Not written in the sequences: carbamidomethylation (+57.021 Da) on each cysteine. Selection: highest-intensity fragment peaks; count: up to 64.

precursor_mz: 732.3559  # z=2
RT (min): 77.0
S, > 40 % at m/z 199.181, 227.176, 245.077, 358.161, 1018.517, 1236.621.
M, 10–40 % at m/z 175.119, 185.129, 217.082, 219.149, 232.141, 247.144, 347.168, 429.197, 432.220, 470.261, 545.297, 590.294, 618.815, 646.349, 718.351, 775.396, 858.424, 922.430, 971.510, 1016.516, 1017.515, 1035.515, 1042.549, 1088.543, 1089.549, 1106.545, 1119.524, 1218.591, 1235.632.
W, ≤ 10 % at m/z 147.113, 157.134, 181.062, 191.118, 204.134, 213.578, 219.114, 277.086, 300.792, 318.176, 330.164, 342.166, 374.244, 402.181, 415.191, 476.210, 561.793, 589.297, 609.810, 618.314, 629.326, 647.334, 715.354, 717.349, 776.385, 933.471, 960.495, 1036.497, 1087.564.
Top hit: DEIAIM[Oxidation]ETINNGK
Reliability: 99%
PTMs: oxidation on M6 | Molecular formula: C60H102N16O24S | Error: -0.1 ppm | Intensity explained: 44% | Cleavages seen: 11 of 12 | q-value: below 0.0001 | Protein's organism: Rattus norvegicus | Precursor neutral mass: 1462.697 Da | Order not shown by the fragments: D1-E2
Fragment ions: 147.113 = y1; 157.134 = int IA-CO; 185.129 = int IA; 204.134 = y2; 217.082 = a2; 245.077 = b2; 277.086 = int M[Oxidation]E; 318.176 = y3; 330.164 = a3; 358.161 = b3; 415.191 = y4-NH3; 429.197 = b4; 432.220 = y4; 545.297 = y5; 629.326 = y6-NH3; 646.349 = y6; 775.396 = y7; 922.430 = y8; 971.510 = y9-CH4SO; 1035.515 = y9; 1042.549 = y10-CH4SO; 1088.543 = y10-H2O; 1106.545 = y10

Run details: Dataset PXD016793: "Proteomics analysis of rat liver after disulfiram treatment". In terms of species, the sample is from Rattus norvegicus. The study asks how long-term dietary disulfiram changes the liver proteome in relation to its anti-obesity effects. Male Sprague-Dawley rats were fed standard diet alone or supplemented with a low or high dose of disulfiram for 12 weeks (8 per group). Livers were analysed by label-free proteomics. Recorded for this sample: strain: Sprague-Dawley; material: liver; treatment: none (standard diet alone); dose: 0 mg/kg body weight; medium: standard diet; time: 12 weeks. Peptides were produced with trypsin as the protease. Recorded with HCD fragmentation (instrument: Q Exactive).